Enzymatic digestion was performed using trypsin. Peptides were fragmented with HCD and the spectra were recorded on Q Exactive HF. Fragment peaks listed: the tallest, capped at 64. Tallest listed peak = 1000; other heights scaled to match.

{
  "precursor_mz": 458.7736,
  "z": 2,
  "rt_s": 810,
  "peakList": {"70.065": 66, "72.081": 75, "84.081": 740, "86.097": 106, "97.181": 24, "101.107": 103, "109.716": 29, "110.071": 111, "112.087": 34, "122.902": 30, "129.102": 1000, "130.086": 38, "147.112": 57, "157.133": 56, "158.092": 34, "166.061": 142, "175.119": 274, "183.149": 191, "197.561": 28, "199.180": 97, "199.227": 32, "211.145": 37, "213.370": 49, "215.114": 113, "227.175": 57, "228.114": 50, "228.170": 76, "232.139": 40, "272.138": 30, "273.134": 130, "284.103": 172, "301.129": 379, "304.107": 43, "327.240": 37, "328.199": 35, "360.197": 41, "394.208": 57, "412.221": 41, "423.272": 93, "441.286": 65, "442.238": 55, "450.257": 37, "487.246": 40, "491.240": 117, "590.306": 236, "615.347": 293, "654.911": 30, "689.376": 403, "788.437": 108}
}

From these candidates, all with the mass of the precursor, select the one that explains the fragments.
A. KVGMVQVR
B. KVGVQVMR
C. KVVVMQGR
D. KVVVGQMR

C; KVVVMQGR. Looking at matched b and y ions, we get 4 for A, 4 for B, 9 for C and 7 for D.

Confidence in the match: very strong, 99%
Assigned peaks: {"imm K-NH3": 84.081, "y6": 689.376, "y1": 175.119, "y5": 590.306, "y4": 491.240, "y2-NH3": 215.114, "y7": 788.437, "a1": 101.107, "b2": 228.170, "imm V": 72.081, "y3": 360.197, "y2": 232.139, "precursor-NH3++": 450.257, "b2-NH3": 211.145, "b3": 327.240, "imm R-NH3": 112.087, "y1-NH3": 158.092}